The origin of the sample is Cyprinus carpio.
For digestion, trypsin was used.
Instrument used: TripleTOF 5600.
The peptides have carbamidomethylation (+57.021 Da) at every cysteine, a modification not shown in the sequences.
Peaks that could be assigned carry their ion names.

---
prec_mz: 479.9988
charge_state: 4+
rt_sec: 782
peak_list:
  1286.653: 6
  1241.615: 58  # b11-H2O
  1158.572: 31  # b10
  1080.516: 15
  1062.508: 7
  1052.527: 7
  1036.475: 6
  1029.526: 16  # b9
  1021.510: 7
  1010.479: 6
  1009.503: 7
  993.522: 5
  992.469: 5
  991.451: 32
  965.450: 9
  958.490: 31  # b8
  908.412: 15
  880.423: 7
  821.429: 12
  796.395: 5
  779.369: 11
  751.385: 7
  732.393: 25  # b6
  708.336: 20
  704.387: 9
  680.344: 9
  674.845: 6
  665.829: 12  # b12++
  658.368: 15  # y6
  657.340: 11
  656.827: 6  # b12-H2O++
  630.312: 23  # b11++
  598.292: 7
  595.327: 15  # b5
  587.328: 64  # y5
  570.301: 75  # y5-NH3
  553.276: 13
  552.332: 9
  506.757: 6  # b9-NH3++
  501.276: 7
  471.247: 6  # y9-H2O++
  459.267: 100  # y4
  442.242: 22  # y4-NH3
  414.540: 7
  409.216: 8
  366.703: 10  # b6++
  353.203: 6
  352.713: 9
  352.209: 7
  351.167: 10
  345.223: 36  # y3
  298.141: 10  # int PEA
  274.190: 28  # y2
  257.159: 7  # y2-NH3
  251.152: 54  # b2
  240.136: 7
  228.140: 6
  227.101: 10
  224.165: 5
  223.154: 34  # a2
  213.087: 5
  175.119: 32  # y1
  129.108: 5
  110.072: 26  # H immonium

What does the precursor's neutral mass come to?
Using (m/z − 1.00728) × 4, the mass is 1915.966 Da.

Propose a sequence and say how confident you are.
HLTSRHPEAETAQNAVR - 0.99

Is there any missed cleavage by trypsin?
After R5; 1 in total.

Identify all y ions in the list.
y1, y2, y3, y4, y5 and y6.

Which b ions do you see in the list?
b2, b5, b6, b8, b9, b10, b11 and b12.